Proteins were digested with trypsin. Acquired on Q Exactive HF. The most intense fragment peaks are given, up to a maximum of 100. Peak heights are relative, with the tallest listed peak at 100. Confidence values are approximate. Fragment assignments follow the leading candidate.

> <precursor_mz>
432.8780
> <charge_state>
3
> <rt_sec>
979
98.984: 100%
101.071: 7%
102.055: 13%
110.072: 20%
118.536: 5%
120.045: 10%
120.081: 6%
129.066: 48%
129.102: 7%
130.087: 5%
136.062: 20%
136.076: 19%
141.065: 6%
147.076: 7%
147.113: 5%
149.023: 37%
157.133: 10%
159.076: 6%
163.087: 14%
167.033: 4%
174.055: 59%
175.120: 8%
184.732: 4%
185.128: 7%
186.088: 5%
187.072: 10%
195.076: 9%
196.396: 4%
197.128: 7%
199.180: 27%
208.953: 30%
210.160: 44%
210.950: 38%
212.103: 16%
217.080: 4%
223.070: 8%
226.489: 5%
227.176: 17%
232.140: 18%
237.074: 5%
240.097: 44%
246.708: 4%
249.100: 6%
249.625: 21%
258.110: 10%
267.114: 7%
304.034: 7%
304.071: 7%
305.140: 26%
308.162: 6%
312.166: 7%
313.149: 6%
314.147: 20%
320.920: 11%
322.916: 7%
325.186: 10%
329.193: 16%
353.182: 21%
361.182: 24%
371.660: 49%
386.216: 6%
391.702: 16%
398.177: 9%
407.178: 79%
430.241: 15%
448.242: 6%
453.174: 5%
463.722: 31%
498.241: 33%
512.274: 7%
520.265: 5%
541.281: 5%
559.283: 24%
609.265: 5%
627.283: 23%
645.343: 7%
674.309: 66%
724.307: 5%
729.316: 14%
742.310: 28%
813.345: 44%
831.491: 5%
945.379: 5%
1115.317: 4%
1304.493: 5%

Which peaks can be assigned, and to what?
407.178 is y7++; 371.660 is y6++; 813.345 is y7+; 240.097 is b2-H2O+; 498.241 is y4+; 463.722 is y8++; 742.310 is y6+; 305.140 is y5-H2O++; 361.182 is y3+; 627.283 is y5+; 353.182 is b3-H2O+; 249.625 is y4++; 314.147 is y5++; 110.072 is H immonium; 232.140 is y2+; 102.055 is a1+; 258.110 is b2+; 398.177 is y7-H2O++; 175.120 is y1+; 101.071 is Q immonium; 609.265 is y5-H2O+; 453.174 is int. ADEH; 520.265 is y9++; 724.307 is y6-H2O+

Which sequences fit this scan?
1. EQLLADEHEGR - firm

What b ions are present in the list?
b2.

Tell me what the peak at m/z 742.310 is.
The peak at m/z 742.310 is assigned to y6+, which represents the last 6 residues (DEHEGR), charge 1+.